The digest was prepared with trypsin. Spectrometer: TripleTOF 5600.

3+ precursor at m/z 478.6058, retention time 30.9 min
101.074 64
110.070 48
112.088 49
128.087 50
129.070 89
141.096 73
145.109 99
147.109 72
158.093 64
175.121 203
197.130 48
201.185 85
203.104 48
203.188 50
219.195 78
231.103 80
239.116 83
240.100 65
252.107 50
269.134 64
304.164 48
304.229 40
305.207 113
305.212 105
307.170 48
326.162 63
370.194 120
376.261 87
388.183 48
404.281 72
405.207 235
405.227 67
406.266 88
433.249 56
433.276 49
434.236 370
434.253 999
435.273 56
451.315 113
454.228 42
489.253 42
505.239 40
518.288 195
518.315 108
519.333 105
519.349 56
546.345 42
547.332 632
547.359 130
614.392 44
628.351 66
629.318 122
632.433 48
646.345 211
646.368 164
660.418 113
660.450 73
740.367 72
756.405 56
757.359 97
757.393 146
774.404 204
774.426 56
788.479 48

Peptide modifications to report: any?
Yes. Present: an iTRAQ 8-plex tag on the N-terminus.

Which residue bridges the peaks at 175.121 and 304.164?
The spacing comes out at 129.043. That corresponds to glutamate (E), residue mass 129.043.

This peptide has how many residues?
Length: 9 residues.

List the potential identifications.
[+304.2054]-ELLQQITER - 0.99

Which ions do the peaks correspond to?
112.088 is immonium R-NH3; 158.093 is y(1)-NH3; 175.121 is y(1); 203.104 is y(3)++; 304.164 is y(2); 305.212 is tag ion; 388.183 is y(3)-NH3; 405.207 is y(3); 406.266 is a(1); 434.253 is b(1); 518.288 is y(4); 519.349 is a(2); 547.332 is b(2); 628.351 is y(5)-H2O; 629.318 is y(5)-NH3; 632.433 is a(3); 646.345 is y(5); 660.418 is b(3); 756.405 is y(6)-H2O; 757.393 is y(6)-NH3; 774.404 is y(6); 788.479 is b(4)

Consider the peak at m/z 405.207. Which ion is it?
The peak at m/z 405.207 belongs to y(3), i.e. the last 3 residues (TER), charge 1+.

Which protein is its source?
starch synthase (Ahy_B10g105501, A0A444X849), residues 118 to 126; number of other genes with the same peptide: 1.

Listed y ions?
y1, y2, y3, y4, y5 and y6.

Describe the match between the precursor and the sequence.
-16.5 ppm, based on a calculated m/z of 478.6137.